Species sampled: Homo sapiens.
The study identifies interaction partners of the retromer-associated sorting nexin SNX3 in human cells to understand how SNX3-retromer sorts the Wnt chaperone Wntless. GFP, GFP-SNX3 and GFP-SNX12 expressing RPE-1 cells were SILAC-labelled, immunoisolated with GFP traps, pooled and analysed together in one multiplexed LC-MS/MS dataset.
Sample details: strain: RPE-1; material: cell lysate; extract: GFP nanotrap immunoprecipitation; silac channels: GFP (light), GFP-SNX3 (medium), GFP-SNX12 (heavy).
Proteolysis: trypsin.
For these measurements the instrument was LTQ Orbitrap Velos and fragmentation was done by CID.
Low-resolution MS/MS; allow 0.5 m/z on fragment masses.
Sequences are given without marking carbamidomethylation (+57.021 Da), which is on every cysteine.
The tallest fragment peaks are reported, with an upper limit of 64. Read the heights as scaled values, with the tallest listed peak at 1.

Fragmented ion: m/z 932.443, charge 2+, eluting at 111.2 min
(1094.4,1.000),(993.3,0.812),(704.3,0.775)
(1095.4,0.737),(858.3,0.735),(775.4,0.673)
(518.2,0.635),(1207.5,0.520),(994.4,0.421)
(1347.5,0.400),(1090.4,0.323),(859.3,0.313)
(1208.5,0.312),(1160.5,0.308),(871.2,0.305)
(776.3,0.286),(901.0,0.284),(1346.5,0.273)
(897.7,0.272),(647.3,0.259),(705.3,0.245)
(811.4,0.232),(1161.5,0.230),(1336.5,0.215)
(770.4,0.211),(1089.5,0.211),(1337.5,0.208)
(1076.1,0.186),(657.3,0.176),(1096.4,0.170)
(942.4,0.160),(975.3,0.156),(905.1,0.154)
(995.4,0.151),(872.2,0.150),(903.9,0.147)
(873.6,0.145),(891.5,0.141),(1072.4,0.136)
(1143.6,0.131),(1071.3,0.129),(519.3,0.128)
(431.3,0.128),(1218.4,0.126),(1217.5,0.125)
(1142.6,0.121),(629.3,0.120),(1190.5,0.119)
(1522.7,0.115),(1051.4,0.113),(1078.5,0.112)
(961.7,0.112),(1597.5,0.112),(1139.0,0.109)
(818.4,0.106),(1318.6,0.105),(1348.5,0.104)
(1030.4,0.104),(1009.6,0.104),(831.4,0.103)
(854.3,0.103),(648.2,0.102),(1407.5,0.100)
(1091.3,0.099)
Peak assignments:
518.2 y4
647.3 y5 +E
704.3 y6 +G
775.4 y7 +A
993.3 y9 +AM(+15.99)
1094.4 y10 +T
1207.5 y11 +L
1336.5 y12 +E
1407.5 y13 +A
1522.7 y14 +D
818.4 y15++ +L
657.3 b6
770.4 b7 +L
942.4 b9 +TA
1089.5 b10 +M(+15.99)
1160.5 b11 +A
1217.5 b12 +G
1346.5 b13 +E
975.3 y9-H2O
1190.5 y11-NH3
1142.6 b11-H2O
629.3 a6 or y5-H2O
1318.6 y12-H2O or a13
519.3 y4 isotope
648.2 y5 isotope
705.3 y6 isotope
776.3 y7 isotope
994.4 y9 isotope
1095.4 y10 isotope
1161.5 b11 isotope
1208.5 y11 isotope
1337.5 y12 isotope
Proposed peptides:
* DLLDAELTAM(+15.99)AGESYSR(+6.02) - 0.99
Modified residues: oxidation on M10 and a heavy SILAC label on R17
Monoisotopic mass: 1862.8663 Da
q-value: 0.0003
Source protein: Serine/threonine-protein kinase mTOR (MTOR, P42345)
Location: 1569-1585
Protein's organism: Homo sapiens
Neutral mass: 1862.871 Da
Order not shown by the fragments: D1-L2, S14-R17